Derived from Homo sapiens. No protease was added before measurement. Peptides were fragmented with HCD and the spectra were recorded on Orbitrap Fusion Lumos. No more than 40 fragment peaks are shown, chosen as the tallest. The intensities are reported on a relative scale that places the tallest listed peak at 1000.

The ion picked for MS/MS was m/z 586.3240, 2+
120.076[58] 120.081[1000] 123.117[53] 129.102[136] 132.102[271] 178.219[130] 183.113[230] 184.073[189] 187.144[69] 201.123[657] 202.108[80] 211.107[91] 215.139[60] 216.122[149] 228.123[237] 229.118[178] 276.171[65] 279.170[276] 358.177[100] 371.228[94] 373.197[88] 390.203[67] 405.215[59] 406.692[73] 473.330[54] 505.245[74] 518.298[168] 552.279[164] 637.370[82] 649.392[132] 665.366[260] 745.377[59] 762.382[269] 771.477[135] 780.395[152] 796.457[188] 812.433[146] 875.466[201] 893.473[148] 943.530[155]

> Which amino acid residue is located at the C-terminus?
L/I (leucine or isoleucine).

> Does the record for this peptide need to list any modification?
Nope.

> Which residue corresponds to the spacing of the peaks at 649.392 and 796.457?
The interval measures 147.065 and matches phenylalanine (F), residue mass 147.068.

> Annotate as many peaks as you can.
132.102 = y(1)+, 279.170 = y(2)+, 649.392 = y(5)+, 796.457 = y(6)+, 943.530 = y(7)+, 229.118 = b(2)+, 780.395 = b(6)+, 893.473 = b(7)+, 211.107 = b(2)-H2O+, 358.177 = b(3)-H2O+, 505.245 = b(4)-H2O+, 762.382 = b(6)-H2O+, 875.466 = b(7)-H2O+, 201.123 = a(2)+, 276.171 = internal FK, 371.228 = internal KEI, 390.203 = internal EIF, 405.215 = internal FKE, 518.298 = internal FKEI, 552.279 = internal FFKE, 120.081 = immonium F

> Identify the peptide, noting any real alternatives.
* EVFFKEIFL	99%